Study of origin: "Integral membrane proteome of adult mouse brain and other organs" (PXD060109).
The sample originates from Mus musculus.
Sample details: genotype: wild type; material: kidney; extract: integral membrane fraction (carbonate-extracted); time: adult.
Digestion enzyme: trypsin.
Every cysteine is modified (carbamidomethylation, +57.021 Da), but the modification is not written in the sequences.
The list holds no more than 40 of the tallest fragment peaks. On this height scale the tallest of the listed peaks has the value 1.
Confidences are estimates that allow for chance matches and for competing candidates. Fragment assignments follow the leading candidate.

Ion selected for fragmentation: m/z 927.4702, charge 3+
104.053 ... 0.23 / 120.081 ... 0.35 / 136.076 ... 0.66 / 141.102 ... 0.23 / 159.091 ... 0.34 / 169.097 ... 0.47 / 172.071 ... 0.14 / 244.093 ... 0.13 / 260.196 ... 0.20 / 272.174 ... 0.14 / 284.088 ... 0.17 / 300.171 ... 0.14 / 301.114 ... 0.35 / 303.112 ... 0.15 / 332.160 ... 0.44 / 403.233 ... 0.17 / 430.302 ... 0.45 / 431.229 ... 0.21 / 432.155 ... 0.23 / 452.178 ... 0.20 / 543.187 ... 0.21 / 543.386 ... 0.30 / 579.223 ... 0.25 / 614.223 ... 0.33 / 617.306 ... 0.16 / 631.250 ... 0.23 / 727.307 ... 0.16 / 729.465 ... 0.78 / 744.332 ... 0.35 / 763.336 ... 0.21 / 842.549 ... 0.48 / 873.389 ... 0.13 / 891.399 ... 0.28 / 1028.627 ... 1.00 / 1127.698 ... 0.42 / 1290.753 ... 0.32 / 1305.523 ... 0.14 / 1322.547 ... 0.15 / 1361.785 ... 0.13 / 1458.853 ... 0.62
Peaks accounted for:
m/z 1028.63: y8
m/z 729.47: y6
m/z 136.08: Y immonium
m/z 1458.85: y12
m/z 842.55: y7
m/z 169.10: int. PA
m/z 430.30: y4
m/z 332.16: int. PAY
m/z 1127.70: y9
m/z 120.08: F immonium
m/z 301.11: b3
m/z 744.33: b7
m/z 159.09: W immonium
m/z 614.22: b6-NH3
m/z 1290.75: y10
m/z 543.39: y5
m/z 891.40: b8
m/z 432.16: int. GDCV
m/z 141.10: int. PA-CO
m/z 631.25: b6
m/z 104.05: M immonium
m/z 431.23: int. PAYV
m/z 543.19: b5-NH3
m/z 260.20: y2
m/z 284.09: b3-NH3
m/z 617.31: int. PAYVW
m/z 727.31: b7-NH3
m/z 1322.55: b12
m/z 303.11: int. MGN
m/z 1305.52: b12-NH3
m/z 272.17: int. WI-CO
m/z 172.07: int. GN
m/z 300.17: int. WI
m/z 1361.79: y11
m/z 244.09: int. NE
m/z 873.39: b8-H2O
Top hit: QGDCVALFMGNEPAYVWIWLGLLK
Match probability: 99%
Modifications: only the fixed ones; Monoisotopic mass: 2779.3866 Da; Explained intensity: 93%; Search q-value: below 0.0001; From protein: Long-chain fatty acid transport protein 2 (Slc27a2, O35488); Organism: Mus musculus; Precursor neutral mass: 2779.389 Da